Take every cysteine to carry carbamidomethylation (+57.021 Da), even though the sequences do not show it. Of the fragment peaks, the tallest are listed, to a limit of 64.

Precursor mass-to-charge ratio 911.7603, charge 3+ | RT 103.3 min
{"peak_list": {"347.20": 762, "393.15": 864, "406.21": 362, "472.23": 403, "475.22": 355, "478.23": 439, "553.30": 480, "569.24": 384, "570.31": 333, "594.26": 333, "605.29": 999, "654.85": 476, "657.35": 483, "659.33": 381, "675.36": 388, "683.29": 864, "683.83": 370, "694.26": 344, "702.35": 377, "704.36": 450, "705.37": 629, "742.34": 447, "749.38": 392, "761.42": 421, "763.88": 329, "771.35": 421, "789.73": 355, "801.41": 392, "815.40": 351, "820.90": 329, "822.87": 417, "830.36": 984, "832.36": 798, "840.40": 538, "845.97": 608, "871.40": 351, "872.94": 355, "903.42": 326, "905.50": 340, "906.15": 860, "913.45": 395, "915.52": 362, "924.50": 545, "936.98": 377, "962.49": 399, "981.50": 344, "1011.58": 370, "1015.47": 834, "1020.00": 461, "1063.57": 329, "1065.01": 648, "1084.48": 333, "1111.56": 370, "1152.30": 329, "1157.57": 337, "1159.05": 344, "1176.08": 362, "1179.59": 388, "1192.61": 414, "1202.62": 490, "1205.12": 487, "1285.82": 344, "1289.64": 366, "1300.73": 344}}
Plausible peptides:
1. DYNVLVM[Oxidation]DLLGPSLEDLFNFCSR [90%]
Modifications: oxidation on M7 | Calculated monoisotopic mass: 2732.2826 Da | Precursor mass error: -8.6 ppm | Intensity explained: 27% | Backbone bonds with an ion: 9 of 22 | Stretches of unproven order: D1-N3, V4-L5, M7-L10, G11-L14, E15-D16, F20-R23
Fragment annotation: b3+ (393.15) | y7++ (472.23) | internal-LVM[Oxidation]D (475.22) | y4+ (569.24) | y9++ (594.26) | b5+ (605.29) | y5+ (683.29) | b6+ (704.36) | y13++ (771.35) | y6+ (830.36) | y17++ (1015.47) | y18++ (1065.01) | b10+ (1192.61)

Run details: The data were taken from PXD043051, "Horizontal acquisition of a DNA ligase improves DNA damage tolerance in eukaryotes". Sample from Adineta vaga. The sample: material: whole animal soluble protein extract. Peptides were generated by digestion with trypsin. Spectra from timsTOF Pro.